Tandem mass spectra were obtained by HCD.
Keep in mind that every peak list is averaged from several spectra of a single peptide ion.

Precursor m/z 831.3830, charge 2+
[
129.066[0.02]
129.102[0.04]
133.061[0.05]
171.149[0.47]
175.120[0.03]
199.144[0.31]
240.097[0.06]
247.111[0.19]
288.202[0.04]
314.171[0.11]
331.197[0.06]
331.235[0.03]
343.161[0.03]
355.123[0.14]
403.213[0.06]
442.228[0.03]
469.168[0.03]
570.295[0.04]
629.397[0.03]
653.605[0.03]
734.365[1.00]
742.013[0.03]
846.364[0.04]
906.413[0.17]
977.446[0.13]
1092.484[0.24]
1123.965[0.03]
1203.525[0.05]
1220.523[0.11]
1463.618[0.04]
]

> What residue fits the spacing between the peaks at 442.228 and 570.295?
Observed 128.067, residue mass 128.059, matched to glutamine (Q).

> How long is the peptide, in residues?
Length: 15 residues.

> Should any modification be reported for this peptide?
Yes, as follows: deamidation on N6.

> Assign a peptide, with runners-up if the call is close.
  VVDQQN(+0.98)AGDPAYRPM (confident)

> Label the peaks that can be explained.
int(AG)	129.066
a2	171.149
b2	199.144
y2	247.111
b3	314.171
int(VDQ)	343.161
y3	403.213
b4	442.228
b5	570.295
y6	734.365
y8	906.413
y9	977.446
y10	1092.484
y11-NH3	1203.525
y11	1220.523
y13	1463.618

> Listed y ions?
y2, y3, y6, y8, y9, y10, y11 and y13.

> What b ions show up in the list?
b2, b3, b4 and b5.